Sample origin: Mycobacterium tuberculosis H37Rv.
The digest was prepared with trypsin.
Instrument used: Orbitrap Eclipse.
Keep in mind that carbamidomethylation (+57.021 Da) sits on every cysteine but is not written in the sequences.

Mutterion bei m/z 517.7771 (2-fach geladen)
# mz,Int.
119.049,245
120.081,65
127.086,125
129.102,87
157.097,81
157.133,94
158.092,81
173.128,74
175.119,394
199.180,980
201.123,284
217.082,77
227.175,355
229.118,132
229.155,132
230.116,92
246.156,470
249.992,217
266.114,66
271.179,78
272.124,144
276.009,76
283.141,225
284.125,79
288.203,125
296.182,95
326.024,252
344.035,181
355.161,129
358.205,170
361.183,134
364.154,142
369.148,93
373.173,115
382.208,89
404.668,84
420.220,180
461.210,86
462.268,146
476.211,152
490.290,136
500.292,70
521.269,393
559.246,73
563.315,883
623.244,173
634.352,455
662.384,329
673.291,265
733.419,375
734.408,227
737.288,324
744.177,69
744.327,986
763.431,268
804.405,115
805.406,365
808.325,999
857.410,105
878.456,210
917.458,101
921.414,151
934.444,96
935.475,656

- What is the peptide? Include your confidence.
  VGDTVTSLSR, probability 0.98

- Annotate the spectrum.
  - a2, 129.102
- b2, 157.097
- y1-NH3, 158.092
- y1, 175.119
- b3, 272.124
- b4-H2O, 355.161
- y3-NH3, 358.205
- b4, 373.173
- y4, 462.268
- y5, 563.315
- y6, 662.384
- y7, 763.431
- y8, 878.456
- y9, 935.475
Probably mixed in: LLANM[Oxidation]DDAR, charge 2, m/z 517.75; its peaks: b2 227.175, y2 246.156, y3 361.183, y4 476.211, y5 623.244, y6 737.288, y7 808.325, y8 921.414